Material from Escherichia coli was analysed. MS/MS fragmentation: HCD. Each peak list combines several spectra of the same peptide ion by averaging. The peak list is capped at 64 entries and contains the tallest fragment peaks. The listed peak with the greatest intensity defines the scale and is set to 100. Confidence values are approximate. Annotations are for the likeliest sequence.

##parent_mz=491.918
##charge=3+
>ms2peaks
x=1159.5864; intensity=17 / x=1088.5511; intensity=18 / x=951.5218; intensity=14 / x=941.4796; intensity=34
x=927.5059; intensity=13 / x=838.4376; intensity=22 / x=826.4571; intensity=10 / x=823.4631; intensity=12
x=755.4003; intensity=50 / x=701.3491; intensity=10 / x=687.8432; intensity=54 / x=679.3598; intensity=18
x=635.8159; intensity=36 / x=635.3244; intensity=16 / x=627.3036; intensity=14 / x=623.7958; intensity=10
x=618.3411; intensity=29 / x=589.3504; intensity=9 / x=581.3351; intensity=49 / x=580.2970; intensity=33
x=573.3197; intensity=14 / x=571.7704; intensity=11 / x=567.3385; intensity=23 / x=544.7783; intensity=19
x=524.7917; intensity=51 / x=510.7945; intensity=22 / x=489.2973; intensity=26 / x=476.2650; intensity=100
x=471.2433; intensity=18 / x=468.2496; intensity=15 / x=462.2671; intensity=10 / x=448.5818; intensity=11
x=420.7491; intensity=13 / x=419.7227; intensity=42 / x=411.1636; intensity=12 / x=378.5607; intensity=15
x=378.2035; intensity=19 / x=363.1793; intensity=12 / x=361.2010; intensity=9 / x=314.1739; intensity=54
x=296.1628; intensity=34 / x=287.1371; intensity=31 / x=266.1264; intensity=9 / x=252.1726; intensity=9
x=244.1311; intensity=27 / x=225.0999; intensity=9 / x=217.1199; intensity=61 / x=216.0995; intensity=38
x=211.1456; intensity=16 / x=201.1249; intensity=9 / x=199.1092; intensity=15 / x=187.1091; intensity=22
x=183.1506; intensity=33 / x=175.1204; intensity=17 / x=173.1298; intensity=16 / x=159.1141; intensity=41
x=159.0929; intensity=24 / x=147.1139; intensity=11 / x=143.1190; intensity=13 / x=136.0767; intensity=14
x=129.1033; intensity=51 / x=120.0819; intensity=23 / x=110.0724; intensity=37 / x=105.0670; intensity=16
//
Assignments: 147.1139 y1, 489.2973 y3, 618.3411 y4, 755.4003 y5, 378.2035 y5^2, 941.4796 y6, 471.2433 y6^2, 1088.5511 y7, 544.7783 y7^2, 1159.5864 y8, 580.2970 y8^2, 687.8432 y10^2, 187.1091 b2, 129.1033 y1-H2O, 635.3244 y9-H2O^2, 635.8159 y9-NH3^2, 701.3491 b6-H2O, 159.1141 a2, 287.1371 internal SQA, 110.0724 imm H, 120.0819 imm F, 159.0929 imm W
Peptide call: VSQAFWHEWRK
P(correct): 99%
Elemental formula: C70H96N20O16 | Calculated monoisotopic mass: 1472.7313 Da | Protein: Fumarate reductase flavoprotein subunit (frdA, P00363) | Position in protein: 291-301 | Taxon: Escherichia coli